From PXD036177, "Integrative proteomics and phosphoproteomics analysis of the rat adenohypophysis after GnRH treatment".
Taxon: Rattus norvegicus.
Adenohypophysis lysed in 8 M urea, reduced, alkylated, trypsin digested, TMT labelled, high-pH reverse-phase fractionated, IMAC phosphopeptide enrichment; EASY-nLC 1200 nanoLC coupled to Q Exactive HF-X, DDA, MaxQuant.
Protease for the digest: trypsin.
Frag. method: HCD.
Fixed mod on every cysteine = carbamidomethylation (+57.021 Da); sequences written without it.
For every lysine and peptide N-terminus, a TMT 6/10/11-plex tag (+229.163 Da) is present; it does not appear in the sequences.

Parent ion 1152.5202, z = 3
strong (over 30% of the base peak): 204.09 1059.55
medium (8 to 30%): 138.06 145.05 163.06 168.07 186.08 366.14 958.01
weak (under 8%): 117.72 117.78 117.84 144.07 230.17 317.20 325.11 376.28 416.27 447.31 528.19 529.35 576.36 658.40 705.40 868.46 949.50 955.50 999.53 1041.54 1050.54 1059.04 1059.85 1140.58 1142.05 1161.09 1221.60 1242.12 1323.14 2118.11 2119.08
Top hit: SVLEN[+1540.5285]STSYEEAK - 0.90
Formula: C135[13C]8H233N19[15N]2O75 | Theoretical neutral mass: 3454.5273 Da | Precursor mass error: +3.3 ppm | Matched intensity: 77% | Bond coverage: 10 of 12 | Species: Rattus norvegicus | Residues the ladder does not order: N5-T7
Peaks accounted for:
mz,ion
376.28,y1 +K
447.31,y2 +A
576.36,y3 +E
705.40,y4 +E
868.46,y5 +Y
955.50,y6 +S
317.20,b1 +S
416.27,b2 +V
529.35,b3 +L
658.40,b4 +E
138.06,ox HexNAc fragment
144.07,ox HexNAc fragment
168.07,ox HexNAc-2H2O
186.08,ox HexNAc-H2O
204.09,ox HexNAc
366.14,ox HexHexNAc
528.19,ox Hex2HexNAc
958.01,Y0 2+
1059.55,Y1 2+
1161.09,Y2 2+
1242.12,Y3 2+
1323.14,Y4 2+
230.17,tag ion